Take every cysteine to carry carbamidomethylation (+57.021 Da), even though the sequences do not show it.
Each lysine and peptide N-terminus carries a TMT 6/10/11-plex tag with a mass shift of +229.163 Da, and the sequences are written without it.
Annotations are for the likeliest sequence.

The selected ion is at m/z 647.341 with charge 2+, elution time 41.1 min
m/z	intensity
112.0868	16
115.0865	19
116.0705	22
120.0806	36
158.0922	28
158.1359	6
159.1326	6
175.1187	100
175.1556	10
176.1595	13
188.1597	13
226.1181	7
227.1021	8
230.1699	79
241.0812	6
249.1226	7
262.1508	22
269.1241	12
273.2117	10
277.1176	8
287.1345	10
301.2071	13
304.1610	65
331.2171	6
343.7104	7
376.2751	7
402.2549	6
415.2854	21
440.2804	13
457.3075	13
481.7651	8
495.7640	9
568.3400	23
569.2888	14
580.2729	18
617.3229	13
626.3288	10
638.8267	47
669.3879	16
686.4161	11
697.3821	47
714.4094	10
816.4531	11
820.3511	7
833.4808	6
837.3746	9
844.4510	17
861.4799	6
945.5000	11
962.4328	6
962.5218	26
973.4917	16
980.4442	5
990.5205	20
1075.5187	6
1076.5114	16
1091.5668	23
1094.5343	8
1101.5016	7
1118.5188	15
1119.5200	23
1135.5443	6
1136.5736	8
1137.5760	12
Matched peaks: {"y(1) +R": 175.1187, "y(2) +E": 304.1610, "y(4) +FE": 580.2729, "y(6) +QE": 837.3746, "b(1) +A": 301.2071, "b(2) +R": 457.3075, "b(4) +QE": 714.4094, "b(5) +F": 861.4799, "b(6) +E": 990.5205, "b(6)^2+": 495.7640, "y(1)-NH3": 158.0922, "y(2)-NH3": 287.1345, "y(6)-NH3": 820.3511, "b(2)-NH3": 440.2804, "b(3)-NH3": 568.3400, "b(4)-NH3": 697.3821, "b(5)-NH3": 844.4510, "b(6)-NH3": 973.4917, "a(1)": 273.2117, "a(4)": 686.4161, "a(5)": 833.4808, "a(6)": 962.5218, "p-NH3^2+": 638.8267, "internal EF-CO": 249.1226, "internal EF": 277.1176, "imm. R-NH3": 112.0868, "imm. F": 120.0806, "cleaved tag": 230.1699}
Peptide: ARQEFEER
Estimated confidence: 99%
Other possibilities: none in contention
Elemental formula: C52[13C]4H89N16[15N]O18; Theoretical neutral mass: 1292.6676 Da; Matched intensity: 62%; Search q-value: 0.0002; Species: Homo sapiens

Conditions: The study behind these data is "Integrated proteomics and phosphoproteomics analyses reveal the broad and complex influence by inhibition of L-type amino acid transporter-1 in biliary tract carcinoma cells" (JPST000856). Sample from Homo sapiens. Cleaved with trypsin. Data were collected on Q Exactive.